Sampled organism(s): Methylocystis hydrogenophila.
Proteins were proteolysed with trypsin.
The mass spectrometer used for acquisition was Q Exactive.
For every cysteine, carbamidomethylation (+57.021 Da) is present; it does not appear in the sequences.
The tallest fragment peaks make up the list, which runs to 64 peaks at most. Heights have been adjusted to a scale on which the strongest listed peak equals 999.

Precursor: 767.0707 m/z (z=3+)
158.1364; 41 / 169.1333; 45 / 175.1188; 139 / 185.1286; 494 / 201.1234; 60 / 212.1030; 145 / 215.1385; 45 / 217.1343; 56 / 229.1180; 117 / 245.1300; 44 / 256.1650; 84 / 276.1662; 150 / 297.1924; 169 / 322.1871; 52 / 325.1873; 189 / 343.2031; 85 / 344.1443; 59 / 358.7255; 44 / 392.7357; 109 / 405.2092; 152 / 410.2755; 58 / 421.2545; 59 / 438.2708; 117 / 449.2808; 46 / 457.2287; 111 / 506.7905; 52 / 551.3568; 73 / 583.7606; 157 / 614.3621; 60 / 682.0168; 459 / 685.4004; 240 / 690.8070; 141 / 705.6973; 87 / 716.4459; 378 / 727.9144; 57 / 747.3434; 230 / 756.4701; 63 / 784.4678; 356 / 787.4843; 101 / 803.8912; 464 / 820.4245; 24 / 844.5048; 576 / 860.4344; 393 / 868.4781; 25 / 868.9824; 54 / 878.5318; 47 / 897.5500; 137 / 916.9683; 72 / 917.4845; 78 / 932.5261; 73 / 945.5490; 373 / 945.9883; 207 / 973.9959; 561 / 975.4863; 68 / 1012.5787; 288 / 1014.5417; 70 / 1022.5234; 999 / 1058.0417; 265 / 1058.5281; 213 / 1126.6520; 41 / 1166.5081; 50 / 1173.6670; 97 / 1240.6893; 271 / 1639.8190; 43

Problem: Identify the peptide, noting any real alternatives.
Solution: ALAPGGLLLLVDTMREEDETR [very high]

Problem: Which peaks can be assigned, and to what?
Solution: y1 = 175.1188; y2 = 276.1662; y3 = 405.2092; y9 = 1166.5081; y9^2 = 583.7606; y11^2 = 690.8070; y12^2 = 747.3434; y13^2 = 803.8912; y14^2 = 860.4344; y15^2 = 916.9683; y17^2 = 973.9959; y18^2 = 1022.5234; y18^3 = 682.0168; y19^2 = 1058.0417; y19^3 = 705.6973; b2 = 185.1286; b3 = 256.1650; int PGG = 212.1030; int PGGL = 325.1873; int PGGLL = 438.2708; int PGGLLL = 551.3568
Apparently also in the isolation window: RLSVSAAVLDLDLTGAPVVVFR (3+, m/z 766.78): y2 = 322.1871; y3 = 421.2545; b6 = 614.3621; b7 = 685.4004; y6 = 716.4459; b8 = 784.4678; y7 = 787.4843; y8 = 844.5048; b9 = 897.5500; y9 = 945.5490; b10 = 1012.5787; y11 = 1173.6670; b12 = 1240.6893